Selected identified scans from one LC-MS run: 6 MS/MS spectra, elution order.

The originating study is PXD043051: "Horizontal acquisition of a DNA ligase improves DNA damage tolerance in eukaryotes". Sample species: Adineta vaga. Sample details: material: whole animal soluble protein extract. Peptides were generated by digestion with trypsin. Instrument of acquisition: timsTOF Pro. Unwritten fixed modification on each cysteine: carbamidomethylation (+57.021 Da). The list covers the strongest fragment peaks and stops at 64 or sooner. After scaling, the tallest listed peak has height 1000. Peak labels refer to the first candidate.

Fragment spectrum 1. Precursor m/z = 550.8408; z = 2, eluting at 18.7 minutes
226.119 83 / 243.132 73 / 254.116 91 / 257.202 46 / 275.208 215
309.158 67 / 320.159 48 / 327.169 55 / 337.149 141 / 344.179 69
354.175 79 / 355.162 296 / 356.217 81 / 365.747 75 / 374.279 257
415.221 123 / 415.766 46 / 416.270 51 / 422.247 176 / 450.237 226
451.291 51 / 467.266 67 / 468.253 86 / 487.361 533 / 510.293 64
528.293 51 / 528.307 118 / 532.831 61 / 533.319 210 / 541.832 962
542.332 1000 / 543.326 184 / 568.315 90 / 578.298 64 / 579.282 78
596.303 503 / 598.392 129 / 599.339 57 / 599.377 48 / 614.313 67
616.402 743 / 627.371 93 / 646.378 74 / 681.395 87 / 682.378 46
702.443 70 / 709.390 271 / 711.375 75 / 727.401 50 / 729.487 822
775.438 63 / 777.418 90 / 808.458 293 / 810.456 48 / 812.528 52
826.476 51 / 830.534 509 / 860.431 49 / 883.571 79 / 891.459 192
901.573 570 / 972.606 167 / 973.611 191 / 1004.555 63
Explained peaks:
542.332	precursor-NH3^2+
541.832	precursor-H2O^2+
729.487	y6
616.402	y5
901.573	y8
487.361	y4
830.534	y7
596.303	b6-H2O
355.162	b4-NH3
808.458	b8-H2O
709.390	b7-H2O
374.279	y3
275.208	y2
973.611	y9 13C
972.606	y9
598.392	y5-H2O
415.221	internal ATLE
254.116	b3-NH3
468.253	b5-NH3
356.217	internal LEI
883.571	y8-H2O
354.175	b4-H2O
243.132	internal LE
344.179	internal TLE
467.266	b5-H2O
614.313	b6
812.528	y7-H2O
451.291	y8^2+
826.476	b8
727.401	b7
599.377	y5-NH3
415.766	y7^2+
Plausible peptides:
1. QAATLEIVKK (prob. 0.99)
Formula: C49H89N13O15; Matched intensity: 75%

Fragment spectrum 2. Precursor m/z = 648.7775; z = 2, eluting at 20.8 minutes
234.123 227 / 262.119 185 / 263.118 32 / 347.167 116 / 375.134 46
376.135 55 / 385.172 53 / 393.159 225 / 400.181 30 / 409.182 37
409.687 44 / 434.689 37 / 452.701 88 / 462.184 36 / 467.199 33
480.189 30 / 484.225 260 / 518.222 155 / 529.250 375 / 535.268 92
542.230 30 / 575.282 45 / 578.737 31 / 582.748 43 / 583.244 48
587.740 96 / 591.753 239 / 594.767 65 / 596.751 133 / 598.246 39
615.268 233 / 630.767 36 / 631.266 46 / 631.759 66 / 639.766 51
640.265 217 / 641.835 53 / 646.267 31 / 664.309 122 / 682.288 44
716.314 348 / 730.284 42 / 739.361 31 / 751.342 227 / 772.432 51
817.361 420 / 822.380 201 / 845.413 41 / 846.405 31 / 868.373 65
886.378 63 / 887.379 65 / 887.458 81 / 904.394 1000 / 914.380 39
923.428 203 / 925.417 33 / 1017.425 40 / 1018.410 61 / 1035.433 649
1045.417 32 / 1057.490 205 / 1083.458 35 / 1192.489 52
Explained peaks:
904.394	y8
1035.433	y9
817.361	y7
716.314	y6
484.225	y4
591.753	y10^2+
615.268	y5
234.123	a2
393.159	b3
640.265	precursor-NH3^2+
262.119	b2
518.222	y9^2+
347.167	y3
452.701	y8^2+
887.379	y8-H2O 13C
886.378	y8-H2O
1018.410	y9-NH3
376.135	b3-NH3
639.766	precursor-H2O^2+
583.244	y10-NH3^2+
682.288	b6
582.748	y10-H2O^2+
1017.425	y9-H2O
598.246	y5-NH3
409.182	y7^2+
462.184	b4-H2O
467.199	y4-NH3
400.181	y7-H2O^2+
480.189	b4
Plausible peptides:
1. NFMSTTMHGDR (prob. 0.99)
Formula: C52H81N17O18S2; Matched intensity: 64%

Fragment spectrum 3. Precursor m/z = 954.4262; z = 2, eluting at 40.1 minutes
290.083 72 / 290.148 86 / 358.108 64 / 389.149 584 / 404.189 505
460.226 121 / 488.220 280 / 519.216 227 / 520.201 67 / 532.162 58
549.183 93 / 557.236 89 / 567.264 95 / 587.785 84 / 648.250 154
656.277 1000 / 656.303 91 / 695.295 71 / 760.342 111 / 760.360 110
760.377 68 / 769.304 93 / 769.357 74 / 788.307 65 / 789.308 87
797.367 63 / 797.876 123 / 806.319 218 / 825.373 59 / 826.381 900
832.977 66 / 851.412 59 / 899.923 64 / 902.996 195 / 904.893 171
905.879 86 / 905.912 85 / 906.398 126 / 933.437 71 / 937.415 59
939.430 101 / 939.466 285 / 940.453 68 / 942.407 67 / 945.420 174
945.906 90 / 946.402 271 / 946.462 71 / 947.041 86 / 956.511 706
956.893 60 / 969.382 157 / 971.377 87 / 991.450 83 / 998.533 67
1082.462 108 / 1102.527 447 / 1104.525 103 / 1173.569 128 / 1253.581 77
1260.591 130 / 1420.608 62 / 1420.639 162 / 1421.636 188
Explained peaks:
656.277	y5
826.381	y7
389.149	b3
404.189	y3
1102.527	y9
939.466	y8
488.220	b4
519.216	y4
806.319	b7
1421.636	y12 13C
945.420	precursor-H2O^2+
904.893	y15^2+
1420.639	y12
969.382	b8
648.250	b5
1260.591	y11
1173.569	y10
460.226	a4
760.360	y13^2+
1082.462	b9
549.183	internal CEVC
945.906	precursor-NH3^2+
290.148	y2
769.357	y6
290.083	internal CE
788.307	b7-H2O
Plausible peptides:
1. VCEVCSAYLGIHDNDR (prob. 0.99)
Formula: C78H122N24O28S2; Matched intensity: 62%

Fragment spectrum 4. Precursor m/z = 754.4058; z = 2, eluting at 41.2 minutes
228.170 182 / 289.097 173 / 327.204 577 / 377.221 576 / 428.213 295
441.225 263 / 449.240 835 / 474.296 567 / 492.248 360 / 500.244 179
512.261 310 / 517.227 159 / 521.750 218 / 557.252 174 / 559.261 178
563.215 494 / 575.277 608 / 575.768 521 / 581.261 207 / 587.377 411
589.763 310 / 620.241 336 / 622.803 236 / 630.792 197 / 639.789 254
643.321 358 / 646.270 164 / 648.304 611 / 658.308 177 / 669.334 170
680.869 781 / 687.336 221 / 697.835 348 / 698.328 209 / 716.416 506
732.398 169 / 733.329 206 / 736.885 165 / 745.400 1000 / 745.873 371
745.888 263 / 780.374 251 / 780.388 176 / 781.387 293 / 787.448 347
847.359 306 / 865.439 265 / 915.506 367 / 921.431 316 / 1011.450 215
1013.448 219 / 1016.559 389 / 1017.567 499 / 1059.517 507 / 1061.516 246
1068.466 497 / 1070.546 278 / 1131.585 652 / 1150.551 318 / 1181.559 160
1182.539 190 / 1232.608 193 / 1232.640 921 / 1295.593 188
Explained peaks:
745.400	precursor-H2O^2+
1232.640	y11
680.869	y12^2+
1131.585	y10
575.277	b10^2+
377.221	b3
474.296	y4
716.416	y6
587.377	y5
1016.559	y9
915.506	y8
492.248	b4
787.448	y7
921.431	b8
745.888	precursor-NH3^2+
622.803	b11-H2O^2+
228.170	y2-H2O
Plausible peptides:
1. FKTDTQAEIDLVK (prob. 0.99)
Formula: C67H110N16O23; Matched intensity: 38%

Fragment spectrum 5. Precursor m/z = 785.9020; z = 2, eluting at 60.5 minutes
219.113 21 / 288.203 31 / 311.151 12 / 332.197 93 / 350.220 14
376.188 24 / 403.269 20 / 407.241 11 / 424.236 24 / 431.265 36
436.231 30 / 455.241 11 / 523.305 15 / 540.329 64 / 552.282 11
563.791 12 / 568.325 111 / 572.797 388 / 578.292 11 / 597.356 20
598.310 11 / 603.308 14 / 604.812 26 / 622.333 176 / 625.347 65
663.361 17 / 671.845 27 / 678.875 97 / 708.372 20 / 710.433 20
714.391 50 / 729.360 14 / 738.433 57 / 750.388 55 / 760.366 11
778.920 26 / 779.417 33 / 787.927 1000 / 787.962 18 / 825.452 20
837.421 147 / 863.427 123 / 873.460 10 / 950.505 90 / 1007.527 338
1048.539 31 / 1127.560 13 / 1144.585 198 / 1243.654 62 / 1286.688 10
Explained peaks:
863.427	y7
1048.539	y9
288.203	y2
671.845	y11^2+
376.188	b3
708.372	b6
729.360	y12^2+
603.308	y5
598.310	y10^2+
Plausible peptides:
1. LDFFGKPYEADLR (prob. 0.90)
Formula: C74H107N17O21; Matched intensity: 8%

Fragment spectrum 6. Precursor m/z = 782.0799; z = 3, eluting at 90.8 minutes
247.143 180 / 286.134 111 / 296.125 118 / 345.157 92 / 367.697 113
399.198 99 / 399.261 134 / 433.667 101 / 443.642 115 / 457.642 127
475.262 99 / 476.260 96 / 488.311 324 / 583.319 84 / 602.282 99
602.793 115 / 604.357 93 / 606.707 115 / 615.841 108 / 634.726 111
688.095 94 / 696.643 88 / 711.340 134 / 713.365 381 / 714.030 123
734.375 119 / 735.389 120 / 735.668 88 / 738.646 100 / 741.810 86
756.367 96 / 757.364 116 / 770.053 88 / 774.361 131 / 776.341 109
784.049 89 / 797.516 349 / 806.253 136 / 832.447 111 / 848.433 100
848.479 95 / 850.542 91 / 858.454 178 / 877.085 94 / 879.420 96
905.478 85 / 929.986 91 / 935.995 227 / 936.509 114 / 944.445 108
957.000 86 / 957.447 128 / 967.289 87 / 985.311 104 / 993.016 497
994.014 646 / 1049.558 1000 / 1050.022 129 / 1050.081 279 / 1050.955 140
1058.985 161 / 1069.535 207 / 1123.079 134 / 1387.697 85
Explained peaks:
1049.558	y19^2+
993.016	y18^2+
797.516	y7
488.311	y4
247.143	b2
1123.079	y20^2+
399.261	y7^2+
774.361	b14^2+
848.433	y15-H2O^2+
475.262	b4
602.282	b11^2+
345.157	internal LAC
1387.697	b13
Plausible peptides:
1. VFLDGVFNHSSLACPLVLIDK (prob. 0.90)
Formula: C108H170N26O30S; Matched intensity: 32%